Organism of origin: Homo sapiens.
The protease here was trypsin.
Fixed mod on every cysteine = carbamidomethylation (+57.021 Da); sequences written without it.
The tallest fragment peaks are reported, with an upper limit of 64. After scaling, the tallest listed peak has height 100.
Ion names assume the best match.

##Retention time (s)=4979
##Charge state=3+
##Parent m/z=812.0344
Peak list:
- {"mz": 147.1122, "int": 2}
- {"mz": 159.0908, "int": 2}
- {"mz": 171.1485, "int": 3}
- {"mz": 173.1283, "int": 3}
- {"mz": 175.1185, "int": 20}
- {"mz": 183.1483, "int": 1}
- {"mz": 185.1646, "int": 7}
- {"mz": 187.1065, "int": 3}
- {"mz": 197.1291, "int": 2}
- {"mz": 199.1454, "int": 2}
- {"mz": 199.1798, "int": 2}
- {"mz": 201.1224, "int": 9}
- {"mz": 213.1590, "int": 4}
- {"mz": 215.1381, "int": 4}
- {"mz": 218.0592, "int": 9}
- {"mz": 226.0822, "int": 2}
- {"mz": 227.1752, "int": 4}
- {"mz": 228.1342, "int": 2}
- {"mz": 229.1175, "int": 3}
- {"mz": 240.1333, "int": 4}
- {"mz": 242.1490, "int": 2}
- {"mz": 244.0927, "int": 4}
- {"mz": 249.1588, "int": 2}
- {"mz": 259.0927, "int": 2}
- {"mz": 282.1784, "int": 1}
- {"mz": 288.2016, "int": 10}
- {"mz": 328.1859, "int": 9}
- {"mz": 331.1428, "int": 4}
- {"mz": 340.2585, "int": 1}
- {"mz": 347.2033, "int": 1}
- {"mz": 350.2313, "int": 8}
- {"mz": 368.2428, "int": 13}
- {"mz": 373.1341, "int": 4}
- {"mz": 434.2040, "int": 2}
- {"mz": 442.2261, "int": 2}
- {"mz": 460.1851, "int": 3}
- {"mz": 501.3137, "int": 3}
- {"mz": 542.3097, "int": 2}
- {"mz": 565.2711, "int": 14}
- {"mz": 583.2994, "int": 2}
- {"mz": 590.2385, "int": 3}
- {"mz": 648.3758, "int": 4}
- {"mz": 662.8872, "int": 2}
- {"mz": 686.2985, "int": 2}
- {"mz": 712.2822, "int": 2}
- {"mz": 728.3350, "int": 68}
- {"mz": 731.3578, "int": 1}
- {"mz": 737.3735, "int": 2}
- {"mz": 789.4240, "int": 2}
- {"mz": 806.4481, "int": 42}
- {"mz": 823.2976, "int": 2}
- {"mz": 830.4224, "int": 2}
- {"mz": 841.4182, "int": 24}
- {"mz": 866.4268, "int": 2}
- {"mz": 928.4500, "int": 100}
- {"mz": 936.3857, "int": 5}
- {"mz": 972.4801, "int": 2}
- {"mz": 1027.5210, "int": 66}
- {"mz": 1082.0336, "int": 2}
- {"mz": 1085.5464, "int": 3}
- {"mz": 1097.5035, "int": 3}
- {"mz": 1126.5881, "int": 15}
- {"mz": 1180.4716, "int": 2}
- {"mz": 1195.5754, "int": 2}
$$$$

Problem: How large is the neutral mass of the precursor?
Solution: 2433.081 Da, i.e. (m/z − 1.00728) × 3.

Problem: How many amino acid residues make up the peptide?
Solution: Length: 20 residues.

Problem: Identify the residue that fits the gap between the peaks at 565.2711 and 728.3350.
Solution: Observed difference: 163.0639. Matching residue: tyrosine (Y). Residue mass: 163.0633.

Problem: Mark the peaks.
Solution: 175.1185 [y1], 565.2711 [y4], 728.3350 [y5], 841.4182 [y6], 928.4500 [y7], 1027.5210 [y8], 1126.5881 [y9], 218.0592 [b2], 331.1428 [b3], 460.1851 [b4], 823.2976 [b7], 936.3857 [b8], 434.2040 [y3-NH3], 171.1485 [int VV-CO], 173.1283 [int SL-CO], 187.1065 [int VS], 197.1291 [int TL-H2O], 199.1454 [int VV], 201.1224 [int SL], 215.1381 [int TL], 226.0822 [int NE-H2O], 228.1342 [int LN], 229.1175 [int EV], 244.0927 [int NE], 259.0927 [int EE], 328.1859 [int EVV], 373.1341 [int NEE]

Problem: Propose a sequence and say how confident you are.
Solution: GCIEM(+15.99)DTLNEEVVSLYNFER - 99%